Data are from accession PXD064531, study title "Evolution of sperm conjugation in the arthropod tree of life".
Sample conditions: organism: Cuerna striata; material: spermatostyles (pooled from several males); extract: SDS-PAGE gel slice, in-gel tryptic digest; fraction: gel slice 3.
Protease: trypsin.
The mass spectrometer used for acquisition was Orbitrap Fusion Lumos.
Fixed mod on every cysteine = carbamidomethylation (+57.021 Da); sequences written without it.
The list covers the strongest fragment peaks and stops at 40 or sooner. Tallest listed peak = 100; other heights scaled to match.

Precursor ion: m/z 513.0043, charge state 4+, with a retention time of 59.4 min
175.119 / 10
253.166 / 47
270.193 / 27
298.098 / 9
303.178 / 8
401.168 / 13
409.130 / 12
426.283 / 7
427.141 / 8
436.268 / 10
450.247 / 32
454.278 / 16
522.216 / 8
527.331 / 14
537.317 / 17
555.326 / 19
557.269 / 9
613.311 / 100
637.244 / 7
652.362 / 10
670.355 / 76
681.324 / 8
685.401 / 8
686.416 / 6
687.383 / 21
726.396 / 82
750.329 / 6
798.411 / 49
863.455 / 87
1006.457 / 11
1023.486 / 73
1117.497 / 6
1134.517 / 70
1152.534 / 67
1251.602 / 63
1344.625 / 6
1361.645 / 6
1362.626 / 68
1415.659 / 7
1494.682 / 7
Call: IRPSTN[Deamidated]QVECHLYFQR
Certainty: high
Runners-up: none close
Mods: deamidation on N6 | Error: -0.8 ppm | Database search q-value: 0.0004 | Observed mass: 2047.988 Da | Order taken from the database: I1-R2, P3-S4
Fragment matches: y1 175.119, b2-NH3 253.166, b2 270.193, int CH 298.098, y2 303.178, int PSTN[Deamidated] 401.168, int ECH-H2O 409.130, a4 426.283, int ECH 427.141, b4-H2O 436.268, y3 450.247, b4 454.278, a5 527.331, b5-H2O 537.317, b5 555.326, y4 613.311, b6 670.355, y10-H2O++ 681.324, y5 726.396, b7 798.411, y6 863.455, y7-NH3 1006.457, y7 1023.486, y8-H2O 1134.517, y8 1152.534, y9 1251.602, y10-H2O 1361.645, y10-NH3 1362.626, y11 1494.682